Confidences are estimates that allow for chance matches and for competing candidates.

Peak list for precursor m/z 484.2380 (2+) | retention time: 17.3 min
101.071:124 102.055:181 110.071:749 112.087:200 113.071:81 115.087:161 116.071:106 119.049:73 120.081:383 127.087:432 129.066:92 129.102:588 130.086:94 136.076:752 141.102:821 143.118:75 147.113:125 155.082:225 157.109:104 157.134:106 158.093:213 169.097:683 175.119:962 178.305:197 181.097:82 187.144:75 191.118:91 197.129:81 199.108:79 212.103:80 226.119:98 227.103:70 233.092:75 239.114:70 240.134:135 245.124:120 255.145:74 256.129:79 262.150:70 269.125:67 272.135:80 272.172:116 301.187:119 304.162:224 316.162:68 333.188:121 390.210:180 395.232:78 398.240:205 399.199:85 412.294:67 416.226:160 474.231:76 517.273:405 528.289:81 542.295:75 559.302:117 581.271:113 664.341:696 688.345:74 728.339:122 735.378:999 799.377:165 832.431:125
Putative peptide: APAFTM[Oxidation]ASR
Match confidence: 99%
Modified residues: oxidation on M6
Molecular formula: C41H66N12O13S
Monoisotopic mass: 966.4593 Da
Precursor mass error: +2.2 ppm
Share of listed intensity explained: 50%
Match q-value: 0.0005
Source protein: Outer dense fiber protein 3 (O3P69_017967, A0AAW0TJN6)
Location: 56-64
Protein's organism: Scylla paramamosain
Peaks accounted for:
101.071 124 unassigned
102.055 181 unassigned
110.071 749 unassigned
112.087 200 R-NH3 immonium
113.071 81 unassigned
115.087 161 unassigned
116.071 106 unassigned
119.049 73 unassigned
120.081 383 F immonium
127.087 432 unassigned
129.066 92 unassigned
129.102 588 unassigned
130.086 94 unassigned
136.076 752 unassigned
141.102 821 a2
143.118 75 unassigned
147.113 125 unassigned
155.082 225 unassigned
157.109 104 y1-H2O
157.134 106 unassigned
158.093 213 y1-NH3
169.097 683 b2
175.119 962 y1
178.305 197 unassigned
181.097 82 unassigned
187.144 75 unassigned
191.118 91 unassigned
197.129 81 unassigned
199.108 79 unassigned
212.103 80 unassigned
226.119 98 unassigned
227.103 70 unassigned
233.092 75 unassigned
239.114 70 unassigned
240.134 135 b3
245.124 120 y2-NH3
255.145 74 unassigned
256.129 79 unassigned
262.150 70 y2
269.125 67 unassigned
272.135 80 unassigned
272.172 116 unassigned
301.187 119 unassigned
304.162 224 unassigned
316.162 68 y3-NH3
333.188 121 y3
390.210 180 unassigned
395.232 78 unassigned
398.240 205 unassigned
399.199 85 unassigned
412.294 67 unassigned
416.226 160 y4-CH4SO
474.231 76 unassigned
517.273 405 y5-CH4SO
528.289 81 unassigned
542.295 75 unassigned
559.302 117 unassigned
581.271 113 y5
664.341 696 y6-CH4SO
688.345 74 unassigned
728.339 122 y6
735.378 999 y7-CH4SO
799.377 165 y7
832.431 125 y8-CH4SO

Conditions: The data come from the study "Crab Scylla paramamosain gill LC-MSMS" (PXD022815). The origin of the sample is Scylla paramamosain. Cleavage enzyme: trypsin. Tandem mass spectra were obtained on Orbitrap Fusion Lumos by means of HCD fragmentation.